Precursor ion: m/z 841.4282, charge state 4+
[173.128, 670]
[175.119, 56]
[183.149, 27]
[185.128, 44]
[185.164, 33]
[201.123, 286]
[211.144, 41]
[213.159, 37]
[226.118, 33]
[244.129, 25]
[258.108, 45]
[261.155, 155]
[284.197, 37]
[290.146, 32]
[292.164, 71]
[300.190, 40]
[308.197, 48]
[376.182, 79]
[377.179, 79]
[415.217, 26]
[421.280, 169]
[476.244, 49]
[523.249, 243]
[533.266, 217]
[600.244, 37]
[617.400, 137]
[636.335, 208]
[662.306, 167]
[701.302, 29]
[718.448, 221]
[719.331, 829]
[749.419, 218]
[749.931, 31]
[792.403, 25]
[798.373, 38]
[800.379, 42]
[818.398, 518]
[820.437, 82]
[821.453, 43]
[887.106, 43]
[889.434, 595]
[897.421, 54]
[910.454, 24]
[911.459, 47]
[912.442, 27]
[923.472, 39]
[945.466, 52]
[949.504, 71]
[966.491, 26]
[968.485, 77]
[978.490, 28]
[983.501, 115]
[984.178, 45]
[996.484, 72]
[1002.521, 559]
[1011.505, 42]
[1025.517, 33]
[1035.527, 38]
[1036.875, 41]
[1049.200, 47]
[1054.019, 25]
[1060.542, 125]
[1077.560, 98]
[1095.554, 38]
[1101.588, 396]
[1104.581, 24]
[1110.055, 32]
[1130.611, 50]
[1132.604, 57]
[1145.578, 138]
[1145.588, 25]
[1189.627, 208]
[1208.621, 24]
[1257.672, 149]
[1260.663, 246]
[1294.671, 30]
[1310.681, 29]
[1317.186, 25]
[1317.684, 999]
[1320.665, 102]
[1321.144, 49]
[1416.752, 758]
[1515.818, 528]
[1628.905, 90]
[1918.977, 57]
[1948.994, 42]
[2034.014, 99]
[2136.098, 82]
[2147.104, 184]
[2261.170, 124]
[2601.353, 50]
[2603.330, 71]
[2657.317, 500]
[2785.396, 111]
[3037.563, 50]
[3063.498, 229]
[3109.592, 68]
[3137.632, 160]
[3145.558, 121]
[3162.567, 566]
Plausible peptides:
1. SIVDYKPNLDLLEQQHQLIQEALIFDNK, carrying a calcium ion in place of two protons (+37.947 Da) at an undetermined site (0.90)
Protein: Alpha-actinin-4 (ACTN4, O43707)
Position in protein: 696-723
Protein's organism: Homo sapiens
Peak labels: 173.128 a2, 201.123 b2, 244.129 y2-NH3, 261.155 y2, 300.190 b3, 376.182 y3, 415.217 b4, 523.249 y4, 636.335 y5, 749.419 y6, 949.504 y8, 983.501 y24^3+, 996.484 y16^2+, 1060.542 y9-NH3, 1077.560 y9, 1145.588 b10, 1320.665 y22-NH3^2+, 2657.317 y22, 2785.396 y23, 3063.498 y25, 3145.558 y26-NH3, 3162.567 y26

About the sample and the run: Sample from Homo sapiens. Experimental condition: material: kidney glomeruli (laser-microdissected, FFPE biopsy); clinical group: membranous nephropathy. Cleavage enzyme: trypsin. Source instrument: Q Exactive.